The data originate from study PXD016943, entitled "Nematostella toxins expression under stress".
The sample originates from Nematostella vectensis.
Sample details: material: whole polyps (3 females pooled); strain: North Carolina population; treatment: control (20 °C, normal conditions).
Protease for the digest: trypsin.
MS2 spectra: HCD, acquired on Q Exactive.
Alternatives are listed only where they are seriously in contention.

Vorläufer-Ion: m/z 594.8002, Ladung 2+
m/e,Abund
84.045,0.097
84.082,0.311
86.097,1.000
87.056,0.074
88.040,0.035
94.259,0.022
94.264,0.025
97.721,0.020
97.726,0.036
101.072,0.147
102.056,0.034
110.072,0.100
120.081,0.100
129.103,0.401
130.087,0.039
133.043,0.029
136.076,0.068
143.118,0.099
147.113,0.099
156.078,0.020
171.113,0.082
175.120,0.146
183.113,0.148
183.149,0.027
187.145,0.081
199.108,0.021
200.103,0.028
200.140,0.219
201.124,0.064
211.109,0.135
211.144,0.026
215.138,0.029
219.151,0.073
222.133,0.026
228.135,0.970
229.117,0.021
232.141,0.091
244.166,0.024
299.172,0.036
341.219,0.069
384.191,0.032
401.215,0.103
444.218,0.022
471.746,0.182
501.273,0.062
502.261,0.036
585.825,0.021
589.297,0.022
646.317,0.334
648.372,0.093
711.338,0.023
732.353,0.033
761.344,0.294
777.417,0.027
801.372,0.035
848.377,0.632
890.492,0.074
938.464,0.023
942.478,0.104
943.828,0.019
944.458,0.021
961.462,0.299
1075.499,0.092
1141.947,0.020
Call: INISDGSTPER (high)
Mods: none
Calculated mass: 1187.5782 Da
Mass error: +6.4 ppm
Intensity explained: 64%
Backbone bonds with an ion: 9 of 10
Species: Nematostella vectensis
Precursor neutral mass: 1187.586 Da
Order not fixed by the main ion series: P9-E10
Marked peaks: 175.12 = y1; 401.22 = y3; 502.26 = y4; 589.30 = y5; 646.32 = y6; 761.34 = y7; 848.38 = y8; 961.46 = y9; 1075.50 = y10; 228.14 = b2; 341.22 = b3; 384.19 = y3-NH3; 211.11 = b2-NH3; 200.14 = a2; 171.11 = int. TP-CO; 183.11 = int. IS-H2O; 199.11 = int. TP; 201.12 = int. IS; 84.05 = imm E-H2O; 86.10 = imm L/I; 87.06 = imm N; 88.04 = imm D; 102.06 = imm E